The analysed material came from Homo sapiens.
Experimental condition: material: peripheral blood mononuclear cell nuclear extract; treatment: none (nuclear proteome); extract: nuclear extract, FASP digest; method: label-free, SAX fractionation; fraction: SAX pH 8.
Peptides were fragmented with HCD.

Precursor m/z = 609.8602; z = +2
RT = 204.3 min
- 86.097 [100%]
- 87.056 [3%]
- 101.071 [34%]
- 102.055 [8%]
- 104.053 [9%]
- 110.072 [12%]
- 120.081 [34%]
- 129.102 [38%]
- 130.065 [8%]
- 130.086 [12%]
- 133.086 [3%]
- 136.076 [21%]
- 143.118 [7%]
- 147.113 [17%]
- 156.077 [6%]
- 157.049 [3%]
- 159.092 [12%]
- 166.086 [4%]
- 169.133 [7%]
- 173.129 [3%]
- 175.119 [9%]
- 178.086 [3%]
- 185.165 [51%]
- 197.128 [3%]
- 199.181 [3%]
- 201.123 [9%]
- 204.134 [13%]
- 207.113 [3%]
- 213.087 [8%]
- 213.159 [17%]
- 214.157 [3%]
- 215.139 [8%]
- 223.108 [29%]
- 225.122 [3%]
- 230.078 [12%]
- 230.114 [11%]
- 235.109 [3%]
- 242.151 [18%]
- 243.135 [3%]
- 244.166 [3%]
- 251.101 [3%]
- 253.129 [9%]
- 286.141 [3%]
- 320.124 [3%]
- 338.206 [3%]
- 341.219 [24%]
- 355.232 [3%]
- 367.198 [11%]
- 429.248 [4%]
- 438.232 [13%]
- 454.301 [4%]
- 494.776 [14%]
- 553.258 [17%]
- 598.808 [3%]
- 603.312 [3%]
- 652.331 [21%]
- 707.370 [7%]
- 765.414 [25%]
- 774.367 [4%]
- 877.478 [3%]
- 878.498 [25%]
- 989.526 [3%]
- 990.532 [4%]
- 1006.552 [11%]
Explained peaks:
- y1 +K, 147.113
- y2 +G, 204.134
- y3 +Y, 367.198
- y4 +A, 438.232
- y5 +D, 553.258
- y6 +V, 652.331
- y7 +I, 765.414
- y8 +L, 878.498
- y9 +Q, 1006.552
- b2 +VL, 213.159
- b3 +Q, 341.219
- b4 +L, 454.301
- y1-H2O, 129.102
- y1-NH3, 130.086
- y9-NH3, 989.526
- y9-H2O^2, 494.776
- a2, 185.165
- internal AY-CO, 207.113
- internal LQ-CO, 214.157
- internal AY, 235.109
- internal LQ, 242.151
- internal VDA, 286.141
- internal LQL, 355.232
- immonium L/I, 86.097
- immonium Q, 101.071
- immonium Y, 136.076
- y9-NH3 iso1, 990.532
First choice: VLQLIVDAYGK
Estimated confidence: 99%
Modified residues: none
Chemical formula: C57H95N13O16
Precursor error: +3.2 ppm
Share of listed intensity explained: 66%
Cleavages seen: 9 of 10
Protein: Integrin beta-3 (ITGB3, P05106)
Protein positions: 366-376
Species: Homo sapiens
Neutral mass: 1217.706 Da